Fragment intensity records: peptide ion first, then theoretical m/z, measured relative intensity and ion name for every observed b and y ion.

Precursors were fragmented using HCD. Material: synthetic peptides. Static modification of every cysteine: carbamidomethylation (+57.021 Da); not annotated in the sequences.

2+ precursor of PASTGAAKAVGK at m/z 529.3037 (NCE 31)
<peaks>
169.097: 100 <b2>
889.510: 86 <y10>
147.113: 71 <y1>
445.259: 48 <y10²⁺>
204.134: 47 <y2>
701.430: 45 <y8>
256.129: 40 <b3>
960.547: 35 <y11>
480.777: 32 <y11²⁺>
802.478: 30 <y9>
303.203: 18 <y3>
374.240: 18 <y4>
854.473: 18 <b10>
644.409: 13 <y7>
755.405: 12 <b9>
357.177: 9 <b4>
401.743: 9 <y9²⁺>
502.335: 9 <y5>
556.273: 7 <b7>
684.367: 7 <b8>
456.251: 6 <b11²⁺>
911.495: 6 <b11>
427.740: 5 <b10²⁺>
485.235: 5 <b6>
351.219: 3 <y8²⁺>
378.206: 3 <b9²⁺>
</peaks>

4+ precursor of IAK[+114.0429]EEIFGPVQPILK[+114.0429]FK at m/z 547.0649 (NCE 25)
<peaks>
859.540: 100 <y6>
649.403: 65 <y4>
430.274: 42 <y6²⁺>
694.408: 33 <y11²⁺>
798.436: 30 <b6>
685.352: 28 <b5>
592.364: 27 <y9²⁺>
620.874: 26 <y10²⁺>
536.319: 21 <y3>
663.856: 16 <b11²⁺>
501.766: 14 <b8²⁺>
599.827: 12 <b10²⁺>
1002.525: 12 <b8>
550.293: 10 <b9²⁺>
399.721: 8 <b6²⁺>
945.504: 8 <b7>
185.128: 7 <b2>
987.599: 7 <y7>
294.181: 6 <y2>
762.487: 6 <y5>
473.256: 5 <b7²⁺>
343.179: 4 <b5²⁺>
395.245: 3 <y9³⁺>
427.266: 3 <b3>
556.309: 3 <b4>
691.389: 3 <y16³⁺>
147.113: 2 <y1>
414.252: 2 <y10³⁺>
463.275: 2 <y11³⁺>
712.383: 2 <b12²⁺>
750.951: 2 <y12²⁺>
1198.647: 2 <b10>
667.710: 1 <y15³⁺>
</peaks>

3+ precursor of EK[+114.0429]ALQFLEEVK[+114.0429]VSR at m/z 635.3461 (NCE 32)
<peaks>
960.511: 100 <y7>
831.468: 89 <y6>
603.357: 72 <y4>
702.426: 53 <y5>
361.219: 37 <y3>
262.151: 27 <y2>
1073.595: 26 <y8>
684.367: 24 <b5>
372.188: 13 <b2>
175.119: 12 <y1>
351.716: 12 <y5²⁺>
1220.663: 12 <y9>
443.225: 8 <b3>
416.222: 7 <b6²⁺>
302.182: 6 <y4²⁺>
556.309: 6 <b4>
944.520: 6 <b7>
342.687: 5 <b5²⁺>
537.301: 5 <y8²⁺>
480.759: 3 <y7²⁺>
1202.605: 3 <b9>
472.764: 2 <b7²⁺>
610.835: 2 <y9²⁺>
731.407: 2 <y11²⁺>
278.658: 1 <b4²⁺>
674.865: 1 <y10²⁺>
1301.674: 1 <b10>
1348.722: 1 <y10>
</peaks>

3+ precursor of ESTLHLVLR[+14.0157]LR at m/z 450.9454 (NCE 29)
<peaks>
460.811: 100 <y7²⁺>
567.877: 43 <y9²⁺>
392.282: 41 <y6²⁺>
517.353: 36 <y8²⁺>
611.393: 26 <y10²⁺>
335.740: 9 <y5²⁺>
175.119: 6 <y1>
288.203: 5 <y2>
217.082: 3 <b2>
286.206: 2 <y4²⁺>
670.472: 1 <y5>
</peaks>

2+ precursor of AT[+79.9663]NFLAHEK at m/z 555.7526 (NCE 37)
<peaks>
484.251: 100 <y4>
413.214: 82 <y3>
597.336: 71 <y5>
744.404: 39 <y6>
147.113: 37 <y1>
276.155: 32 <y2>
858.447: 21 <y7>
372.706: 5 <y6²⁺>
</peaks>

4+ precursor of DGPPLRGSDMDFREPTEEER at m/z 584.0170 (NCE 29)
<peaks>
688.653: 100 <y17³⁺>
596.783: 47 <y9²⁺>
721.004: 28 <y18³⁺>
654.297: 11 <y10²⁺>
719.817: 9 <y11²⁺>
304.162: 6 <y2>
656.302: 6 <y16³⁺>
720.316: 6 <b19³⁺>
173.056: 4 <b2>
618.608: 3 <y15³⁺>
175.119: 2 <y1>
270.108: 2 <b3>
433.204: 2 <y3>
562.247: 2 <y4>
740.011: 2 <y19³⁺>
760.347: 2 <y6>
777.330: 2 <y12²⁺>
849.357: 2 <y14²⁺>
523.249: 1 <y8²⁺>
889.390: 1 <y7>
895.427: 1 <b9>
</peaks>

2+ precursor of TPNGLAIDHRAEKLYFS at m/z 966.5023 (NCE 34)
<peaks>
1150.600: 100 <y9>
370.172: 37 <b4>
1449.749: 34 <y12>
758.915: 33 <b14²⁺>
702.373: 29 <b13²⁺>
199.108: 28 <b2>
483.256: 23 <b5>
840.447: 23 <b15²⁺>
1265.627: 22 <y10>
554.293: 18 <b6>
913.981: 17 <b16²⁺>
1378.711: 17 <y11>
1013.541: 16 <y8>
915.979: 15 <y16²⁺>
657.361: 13 <y5>
253.118: 12 <y2>
782.404: 11 <b8>
638.326: 9 <b12²⁺>
1275.644: 9 <b12>
667.377: 7 <b7>
1619.854: 7 <y14>
313.151: 6 <b3>
810.431: 6 <y14²⁺>
1075.564: 6 <b10>
</peaks>

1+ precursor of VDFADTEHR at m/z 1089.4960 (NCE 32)
<peaks>
875.401: 100 <y7>
542.268: 51 <y4>
312.178: 30 <y2>
175.119: 16 <y1>
915.384: 6 <b8>
548.235: 3 <b5>
441.220: 2 <y3>
657.295: 2 <y5>
728.332: 2 <y6>
778.325: 1 <b7>
</peaks>

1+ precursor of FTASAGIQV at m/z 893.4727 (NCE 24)
<peaks>
648.335: 100 <b7>
776.394: 55 <b8>
535.251: 39 <b6>
246.145: 29 <y2>
487.287: 23 <y5>
574.320: 21 <y6>
416.250: 16 <y4>
478.230: 16 <b5>
645.357: 15 <y7>
359.229: 8 <y3>
407.193: 5 <b4>
249.123: 2 <b2>
746.404: 2 <y8>
320.160: 1 <b3>
</peaks>

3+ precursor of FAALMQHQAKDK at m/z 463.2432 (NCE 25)
<peaks>
585.308: 100 <y10²⁺>
620.827: 48 <y11²⁺>
219.113: 19 <b2>
549.790: 18 <y9²⁺>
493.248: 13 <y8²⁺>
290.150: 6 <b3>
726.389: 4 <y6>
262.140: 3 <y2>
589.330: 3 <y5>
147.113: 2 <y1>
427.728: 2 <y7²⁺>
461.272: 2 <y4>
854.448: 2 <y7>
985.488: 2 <y8>
</peaks>

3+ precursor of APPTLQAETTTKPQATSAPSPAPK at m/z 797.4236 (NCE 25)
<peaks>
1111.587: 100 <y22²⁺>
741.402: 33 <y15²⁺>
169.097: 31 <b2>
955.995: 27 <y19²⁺>
891.965: 23 <y18²⁺>
576.306: 18 <y12²⁺>
1151.605: 16 <y12>
244.166: 14 <y2>
856.447: 14 <y17²⁺>
480.282: 13 <b5>
608.340: 11 <b6>
1012.537: 10 <y20²⁺>
791.925: 8 <y16²⁺>
1063.060: 8 <y21²⁺>
596.340: 7 <y6>
679.377: 7 <b7>
367.198: 6 <b4>
768.407: 5 <b15²⁺>
266.150: 4 <b3>
412.255: 4 <y4>
640.354: 4 <y13²⁺>
754.409: 4 <y8>
808.420: 4 <b8>
855.457: 4 <y9>
926.494: 4 <y10>
1239.658: 4 <b12>
690.878: 3 <y14²⁺>
1054.553: 3 <y11>
667.377: 2 <y7>
909.468: 2 <b9>
1074.053: 2 <b22²⁺>
990.008: 1 <b20²⁺>
1010.515: 1 <b10>
1038.534: 1 <b21²⁺>
1279.700: 1 <y13>
</peaks>

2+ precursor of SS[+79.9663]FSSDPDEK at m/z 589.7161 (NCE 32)
<peaks>
488.235: 100 <y4>
777.326: 66 <y7>
690.294: 26 <y6>
147.113: 24 <y1>
276.155: 23 <y2>
603.262: 10 <y5>
924.395: 7 <y8>
255.038: 5 <b2>
</peaks>